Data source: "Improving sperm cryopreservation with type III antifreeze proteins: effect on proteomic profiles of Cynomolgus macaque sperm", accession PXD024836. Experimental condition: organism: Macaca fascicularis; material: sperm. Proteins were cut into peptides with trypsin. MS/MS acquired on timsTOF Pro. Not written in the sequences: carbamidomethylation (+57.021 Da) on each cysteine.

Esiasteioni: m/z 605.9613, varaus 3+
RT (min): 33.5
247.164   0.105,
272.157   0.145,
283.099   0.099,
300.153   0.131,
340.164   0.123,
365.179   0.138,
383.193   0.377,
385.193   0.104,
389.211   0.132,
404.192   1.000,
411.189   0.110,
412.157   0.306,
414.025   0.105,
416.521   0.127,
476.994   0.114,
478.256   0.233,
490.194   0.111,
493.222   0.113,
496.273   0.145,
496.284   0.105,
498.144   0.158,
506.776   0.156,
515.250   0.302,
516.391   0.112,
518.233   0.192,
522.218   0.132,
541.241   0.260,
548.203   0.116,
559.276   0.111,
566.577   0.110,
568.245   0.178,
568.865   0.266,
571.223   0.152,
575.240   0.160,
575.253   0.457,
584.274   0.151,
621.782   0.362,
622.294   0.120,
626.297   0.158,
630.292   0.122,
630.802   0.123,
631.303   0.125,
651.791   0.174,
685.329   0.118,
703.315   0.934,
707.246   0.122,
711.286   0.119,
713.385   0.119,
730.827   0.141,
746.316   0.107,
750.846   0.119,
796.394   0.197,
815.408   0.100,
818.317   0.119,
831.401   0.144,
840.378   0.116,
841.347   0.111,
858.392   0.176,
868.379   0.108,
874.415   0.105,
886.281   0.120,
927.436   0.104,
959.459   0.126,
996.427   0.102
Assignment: EGLTIWNQK(+43.01)QGNPCK
Confidence in the match: 80%
Peak annotations:
- a3, 272.157
- b3, 300.153
- b4-H2O, 383.193
- y3, 404.192
- y8-NH3++, 493.222
- b5-H2O, 496.273
- y4, 518.233
- y5, 575.253
- y10++, 651.791
- y6, 703.315
- b7-H2O, 796.394
- y13++, 815.408
- y7, 874.415